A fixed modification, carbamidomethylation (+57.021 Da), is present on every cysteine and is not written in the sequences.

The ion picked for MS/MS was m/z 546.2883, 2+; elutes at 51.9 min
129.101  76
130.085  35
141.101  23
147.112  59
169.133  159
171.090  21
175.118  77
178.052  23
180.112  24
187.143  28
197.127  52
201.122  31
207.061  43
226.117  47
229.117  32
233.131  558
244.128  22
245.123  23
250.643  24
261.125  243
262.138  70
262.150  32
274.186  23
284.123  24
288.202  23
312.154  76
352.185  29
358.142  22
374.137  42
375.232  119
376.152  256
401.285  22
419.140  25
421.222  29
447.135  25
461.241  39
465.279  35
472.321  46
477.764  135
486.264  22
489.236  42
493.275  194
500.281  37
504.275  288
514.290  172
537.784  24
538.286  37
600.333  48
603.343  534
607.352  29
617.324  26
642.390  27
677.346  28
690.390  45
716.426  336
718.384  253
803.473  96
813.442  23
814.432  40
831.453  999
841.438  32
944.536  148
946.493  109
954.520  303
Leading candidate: M[Oxidation]LDIVELSR
Match probability: 99%
Other possibilities: none found
PTMs: oxidation on M1 | Formula: C46H82N12O16S | Precursor mass error: -6.6 ppm | Explained intensity: 64% | Cleavages seen: 8 of 8 | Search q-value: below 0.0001 | Precursor neutral mass: 1090.562 Da
Matched peaks:
175.118  y1
197.127  b2-CH4SO
201.122  internal LS
229.117  internal LD
233.131  a2
244.128  y4-NH3++
245.123  y2-NH3
261.125  b2
262.150  y2
312.154  b3-CH4SO
358.142  b3-H2O
375.232  y3
376.152  b3
461.241  a4
486.264  y4-H2O
489.236  b4
504.275  y4
514.290  prec-CH4SO++
603.343  y5
716.426  y6
813.442  y7-H2O
814.432  y7-NH3
831.453  y7
944.536  y8

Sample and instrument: Enzyme used for proteolysis: trypsin. The instrument was Orbitrap Fusion Lumos, and the fragmentation method was HCD.